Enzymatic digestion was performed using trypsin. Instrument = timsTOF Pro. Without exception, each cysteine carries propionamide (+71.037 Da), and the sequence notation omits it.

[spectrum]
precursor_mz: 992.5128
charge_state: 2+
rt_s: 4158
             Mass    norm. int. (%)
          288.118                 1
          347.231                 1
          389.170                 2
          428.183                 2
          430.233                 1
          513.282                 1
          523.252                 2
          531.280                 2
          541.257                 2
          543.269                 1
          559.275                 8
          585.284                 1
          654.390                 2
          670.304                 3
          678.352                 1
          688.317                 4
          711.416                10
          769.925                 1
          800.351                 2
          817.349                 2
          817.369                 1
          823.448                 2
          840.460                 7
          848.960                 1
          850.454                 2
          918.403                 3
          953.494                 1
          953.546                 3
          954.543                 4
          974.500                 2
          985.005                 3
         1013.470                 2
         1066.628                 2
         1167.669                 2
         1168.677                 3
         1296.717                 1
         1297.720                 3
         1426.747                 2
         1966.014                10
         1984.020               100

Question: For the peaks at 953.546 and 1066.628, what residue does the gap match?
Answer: Difference 113.082, in line with leucine or isoleucine (L/I) (residue mass 113.084).

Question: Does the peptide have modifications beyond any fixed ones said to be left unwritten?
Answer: No.

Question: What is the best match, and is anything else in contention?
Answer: TGETGIEETILEGHLGVTK (confidence 0.99)

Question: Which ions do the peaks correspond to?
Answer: y3 +VTK 347.231; y6 +HLG 654.390; y7 +G 711.416; y8 +E 840.460; y9 +L 953.546; y10 +I 1066.628; y11 +T 1167.669; y12 +E 1296.717; y14++ +IE 769.925; y16++ +TG 848.960; b3 +TGE 288.118; b4 +T 389.170; b6 +GI 559.275; b7 +E 688.317; b8 +E 817.349; b9 +T 918.403; b5-H2O 428.183; b6-H2O 541.257; b7-H2O 670.304; b10-H2O 1013.470; a6 531.280; prec 1984.020; y11 isotope 1168.677

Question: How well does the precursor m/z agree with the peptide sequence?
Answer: A theoretical m/z of 992.5153 puts the error at -2.5 ppm.

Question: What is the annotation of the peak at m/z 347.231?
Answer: The identity of the m/z 347.231 peak is y3: the last 3 residues (VTK), charge 1+.

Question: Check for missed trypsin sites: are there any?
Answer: No, none.